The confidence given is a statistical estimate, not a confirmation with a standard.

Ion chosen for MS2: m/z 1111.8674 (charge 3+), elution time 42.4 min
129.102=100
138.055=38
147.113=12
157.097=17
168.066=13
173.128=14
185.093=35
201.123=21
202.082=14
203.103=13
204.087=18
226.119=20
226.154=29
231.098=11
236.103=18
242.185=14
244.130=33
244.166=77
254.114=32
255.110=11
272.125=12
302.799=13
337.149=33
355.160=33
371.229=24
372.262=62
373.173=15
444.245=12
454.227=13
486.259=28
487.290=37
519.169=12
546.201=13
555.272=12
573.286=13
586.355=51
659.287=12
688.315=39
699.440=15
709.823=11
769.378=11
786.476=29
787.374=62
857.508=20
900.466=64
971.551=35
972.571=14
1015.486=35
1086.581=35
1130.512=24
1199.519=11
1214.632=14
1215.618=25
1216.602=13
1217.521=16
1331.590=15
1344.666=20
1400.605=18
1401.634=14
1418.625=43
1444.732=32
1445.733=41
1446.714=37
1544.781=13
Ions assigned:
147.113	y1
244.166	y2
372.262	y3
487.290	y4
586.355	y5
699.440	y6
786.476	y7
857.508	y8
971.551	y9
1214.632	y11
1444.732	y13
242.185	b2
371.229	b3
486.259	b4
573.286	b5
688.315	b6
787.374	b7
900.466	b8
1015.486	b9
1130.512	b10
1331.590	b12
1418.625	b13
709.823	b13^2
129.102	y1-H2O
226.154	y2-H2O
555.272	b5-H2O
769.378	b7-H2O
1199.519	b11-H2O
1400.605	b13-H2O
157.097	SP-CO internal
173.128	TV-CO internal
185.093	SP internal
201.123	TV internal
202.082	SN internal
203.103	TE-CO internal
231.098	TE internal
244.130	DK internal
254.114	SPS-H2O internal
272.125	SPS internal
373.173	PSST internal
1445.733	y13+i
Likeliest peptide: KLEDSDVIDDSNSPSSTVTEENNASIVDKPK
P(correct): 99%
Not ruled out: nothing close
Calculated monoisotopic mass: 3332.5743 Da
Explained intensity: 73%
Neutral mass: 3332.580 Da
Order taken from the database: K1-L2, S11-N12, P14-V18, T19-E20, E21-N22

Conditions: Conditions of this sample: material: conidial surface peptides (trypsin shaving); medium: potato dextrose agar. The proteins underwent trypsin digestion. Note that the instrument was Q Exactive HF.